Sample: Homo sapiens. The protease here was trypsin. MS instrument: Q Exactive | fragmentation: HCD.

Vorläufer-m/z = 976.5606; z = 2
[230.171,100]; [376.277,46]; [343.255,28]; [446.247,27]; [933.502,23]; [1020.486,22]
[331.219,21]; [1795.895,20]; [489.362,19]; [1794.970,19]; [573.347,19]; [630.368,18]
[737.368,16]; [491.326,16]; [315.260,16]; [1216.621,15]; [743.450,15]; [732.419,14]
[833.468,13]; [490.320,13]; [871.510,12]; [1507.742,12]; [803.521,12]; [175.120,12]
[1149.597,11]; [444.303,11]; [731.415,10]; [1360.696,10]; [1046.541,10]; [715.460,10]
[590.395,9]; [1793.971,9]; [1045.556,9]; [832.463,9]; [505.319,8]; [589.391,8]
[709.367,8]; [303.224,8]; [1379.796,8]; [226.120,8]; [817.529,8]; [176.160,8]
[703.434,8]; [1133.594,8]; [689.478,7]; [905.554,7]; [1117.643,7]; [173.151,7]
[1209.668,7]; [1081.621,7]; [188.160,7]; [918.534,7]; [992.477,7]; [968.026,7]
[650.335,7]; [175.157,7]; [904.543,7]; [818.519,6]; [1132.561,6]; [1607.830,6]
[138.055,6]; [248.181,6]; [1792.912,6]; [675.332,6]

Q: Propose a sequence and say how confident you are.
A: [TMT6plex]-TLEGIQYDNSILK[TMT6plex]
P(correct): 0.99
Alternatives: none close

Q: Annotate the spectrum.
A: 230.171 -> cleaved tag | 303.224 -> a1 | 331.219 -> b1 | 376.277 -> y1 | 444.303 -> b2 | 489.362 -> y2 | 573.347 -> b3 | 630.368 -> b4 | 689.478 -> y4 | 715.460 -> a5 | 743.450 -> b5 | 803.521 -> y5 | 871.510 -> b6 | 1081.621 -> y7 | 1132.561 -> b8-NH3 | 1149.597 -> b8 | 1209.668 -> y8

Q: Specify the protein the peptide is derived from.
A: Isoform 4 of Inhibitor of nuclear factor kappa-B kinase-interacting protein (IKBIP, Q70UQ0-4), residues 324 to 336.

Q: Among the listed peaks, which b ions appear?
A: b1, b2, b3, b4, b5, b6 and b8.